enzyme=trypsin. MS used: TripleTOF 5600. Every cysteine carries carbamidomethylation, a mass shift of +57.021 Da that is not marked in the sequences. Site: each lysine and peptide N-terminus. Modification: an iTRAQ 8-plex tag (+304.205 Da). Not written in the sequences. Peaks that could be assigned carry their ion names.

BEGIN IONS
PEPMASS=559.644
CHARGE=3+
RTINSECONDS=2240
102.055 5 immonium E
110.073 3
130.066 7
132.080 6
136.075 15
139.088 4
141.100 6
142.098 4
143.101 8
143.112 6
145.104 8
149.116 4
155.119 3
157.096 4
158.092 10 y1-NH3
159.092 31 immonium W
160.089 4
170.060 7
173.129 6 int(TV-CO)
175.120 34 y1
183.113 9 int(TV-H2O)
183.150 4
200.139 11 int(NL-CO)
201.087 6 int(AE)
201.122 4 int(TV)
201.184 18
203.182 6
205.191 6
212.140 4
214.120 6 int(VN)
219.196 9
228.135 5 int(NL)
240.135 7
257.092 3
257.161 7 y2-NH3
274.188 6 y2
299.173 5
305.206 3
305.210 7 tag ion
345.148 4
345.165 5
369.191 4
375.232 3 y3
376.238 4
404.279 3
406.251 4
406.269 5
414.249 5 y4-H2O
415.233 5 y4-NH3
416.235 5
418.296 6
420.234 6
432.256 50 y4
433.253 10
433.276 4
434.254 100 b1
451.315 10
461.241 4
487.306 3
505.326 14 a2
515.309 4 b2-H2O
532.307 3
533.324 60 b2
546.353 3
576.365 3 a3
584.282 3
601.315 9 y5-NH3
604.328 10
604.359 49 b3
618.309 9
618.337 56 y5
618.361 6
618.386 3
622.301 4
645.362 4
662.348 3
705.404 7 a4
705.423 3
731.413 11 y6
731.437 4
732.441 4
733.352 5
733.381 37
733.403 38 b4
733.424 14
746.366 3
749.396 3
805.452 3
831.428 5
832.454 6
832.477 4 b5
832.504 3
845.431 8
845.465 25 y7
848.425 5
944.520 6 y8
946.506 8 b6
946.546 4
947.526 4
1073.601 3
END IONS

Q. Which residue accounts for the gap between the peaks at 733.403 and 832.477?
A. A gap of 99.074 fits valine (V), residue mass 99.068.

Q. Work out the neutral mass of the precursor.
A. Using (m/z − 1.00728) × 3, the mass is 1675.910 Da.

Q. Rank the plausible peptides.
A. EVAEVNLWGTVR, probability 99%

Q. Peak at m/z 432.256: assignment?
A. The peak at m/z 432.256 is assigned to y4, which represents the last 4 residues (GTVR), charge 1+.

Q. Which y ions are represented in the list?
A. y1, y2, y3, y4, y5, y6, y7 and y8.

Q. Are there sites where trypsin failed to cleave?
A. Count: 0.

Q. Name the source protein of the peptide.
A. D-beta-hydroxybutyrate dehydrogenase, mitochondrial (BDH1, A0ABI7XA18), residues 202 to 213.